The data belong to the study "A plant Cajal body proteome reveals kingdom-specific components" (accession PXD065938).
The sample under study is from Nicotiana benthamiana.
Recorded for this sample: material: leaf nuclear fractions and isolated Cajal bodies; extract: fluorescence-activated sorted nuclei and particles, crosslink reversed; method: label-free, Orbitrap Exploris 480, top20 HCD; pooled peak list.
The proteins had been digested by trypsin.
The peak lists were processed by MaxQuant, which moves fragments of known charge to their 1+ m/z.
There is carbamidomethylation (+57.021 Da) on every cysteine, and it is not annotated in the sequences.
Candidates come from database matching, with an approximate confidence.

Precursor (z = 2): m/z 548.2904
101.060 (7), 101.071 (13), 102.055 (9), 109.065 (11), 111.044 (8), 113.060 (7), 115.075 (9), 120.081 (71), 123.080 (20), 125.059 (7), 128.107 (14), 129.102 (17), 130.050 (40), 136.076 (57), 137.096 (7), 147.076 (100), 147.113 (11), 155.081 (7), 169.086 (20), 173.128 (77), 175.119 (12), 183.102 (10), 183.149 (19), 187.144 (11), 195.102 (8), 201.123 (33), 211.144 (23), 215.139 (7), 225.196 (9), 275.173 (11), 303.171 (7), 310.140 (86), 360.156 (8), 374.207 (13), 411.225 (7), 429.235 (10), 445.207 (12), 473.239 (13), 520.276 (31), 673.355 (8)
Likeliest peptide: SIIDFPIYQ (almost certain, 99%)
Mods: none
Formula: C53H78N10O15
Calculated monoisotopic mass: 1094.5648 Da
Cleavages seen: 6 of 8
Observed mass: 1094.566 Da
Residues the ladder does not order: S1-I2, I3-D4
Identified fragments:
* 147.076 = y1
* 310.140 = y2
* 520.276 = y4
* 201.123 = b2
* 429.235 = b4
* 673.355 = b6
* 130.050 = y1-NH3
* 411.225 = b4-H2O
* 173.128 = a2
* 183.149 = int(PI-CO)
* 211.144 = int(PI)
* 360.156 = int(DFP)
* 374.207 = int(PIY)
* 473.239 = int(IDFP)
* 101.071 = immonium Q
* 120.081 = immonium F
* 136.076 = immonium Y